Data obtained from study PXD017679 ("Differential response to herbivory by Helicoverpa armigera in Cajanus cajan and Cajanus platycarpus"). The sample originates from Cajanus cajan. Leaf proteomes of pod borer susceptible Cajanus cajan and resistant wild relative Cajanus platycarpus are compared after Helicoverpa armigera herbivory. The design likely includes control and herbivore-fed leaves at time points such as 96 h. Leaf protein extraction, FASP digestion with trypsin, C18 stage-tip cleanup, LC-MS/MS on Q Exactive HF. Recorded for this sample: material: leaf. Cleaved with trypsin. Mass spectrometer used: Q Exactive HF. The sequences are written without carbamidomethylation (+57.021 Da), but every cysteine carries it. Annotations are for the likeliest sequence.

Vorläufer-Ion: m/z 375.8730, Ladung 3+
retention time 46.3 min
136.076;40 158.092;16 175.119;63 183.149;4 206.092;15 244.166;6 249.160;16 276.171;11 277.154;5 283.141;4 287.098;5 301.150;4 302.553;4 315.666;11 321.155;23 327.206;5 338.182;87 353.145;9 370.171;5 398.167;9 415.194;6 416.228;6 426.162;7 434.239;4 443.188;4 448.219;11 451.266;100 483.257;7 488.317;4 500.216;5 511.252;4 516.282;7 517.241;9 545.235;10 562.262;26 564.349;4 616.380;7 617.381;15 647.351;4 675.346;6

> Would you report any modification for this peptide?
Negative.

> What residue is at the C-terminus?
Arginine, i.e. R.

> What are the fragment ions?
imm. Y (136.076), y1-NH3 (158.092), y1 (175.119), LY-CO internal (249.160), b2 (276.171), LY internal (277.154), GDN internal (287.098), KGD internal (301.150), y2-NH3 (321.155), y2 (338.182), KGDN internal (415.194), y3-NH3 (434.239), b4 (448.219), y3 (451.266), b5-NH3 (545.235), b5 (562.262), y4 (564.349), a6 (647.351), b6 (675.346)

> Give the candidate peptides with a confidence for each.
FKGDNILYR - 99%

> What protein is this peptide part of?
Elongation factor 1-gamma (KK1_017791, A0A151T893), residues 42 to 50.

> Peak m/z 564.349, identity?
m/z 564.349 = y4; the last 4 residues (ILYR), charge 1+.

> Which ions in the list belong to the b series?
b2, b4, b5 and b6.